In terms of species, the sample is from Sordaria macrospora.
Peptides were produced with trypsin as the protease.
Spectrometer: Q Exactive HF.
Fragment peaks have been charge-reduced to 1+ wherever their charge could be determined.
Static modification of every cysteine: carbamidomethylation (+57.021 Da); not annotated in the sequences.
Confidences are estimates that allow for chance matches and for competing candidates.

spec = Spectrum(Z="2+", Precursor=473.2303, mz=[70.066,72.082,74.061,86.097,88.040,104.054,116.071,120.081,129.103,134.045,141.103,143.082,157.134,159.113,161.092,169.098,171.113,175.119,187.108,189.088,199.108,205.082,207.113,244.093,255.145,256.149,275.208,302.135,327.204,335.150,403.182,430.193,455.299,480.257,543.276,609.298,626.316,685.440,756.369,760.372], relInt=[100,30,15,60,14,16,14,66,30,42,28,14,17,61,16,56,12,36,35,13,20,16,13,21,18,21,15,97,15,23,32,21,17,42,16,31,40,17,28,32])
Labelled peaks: y1 +D (134.045), y2 +A (205.082), y3 +P (302.135), y4 +T (403.182), b2 +SV (187.108), b4 +EN (430.193), b5 +I (543.276), b2-H2O (169.098), b6-H2O (626.316), a2 (159.113), internal TP-CO (171.113), internal TP (199.108), internal EN (244.093), imm(P) (70.066), imm(V) (72.082), imm(T) (74.061), imm(L/I) (86.097), imm(D) (88.040)
Proposed peptides:
#1 SVENITPAD - 99%
Mods: none
Chemical formula: C39H64N10O17
Precursor mass error: +1.0 ppm
Share of listed intensity explained: 57%
Bond coverage: 6 of 8
Observed mass: 944.446 Da
Cleavage: one end was not made by the enzyme
Residues the ladder does not order: S1-V2, E3-N4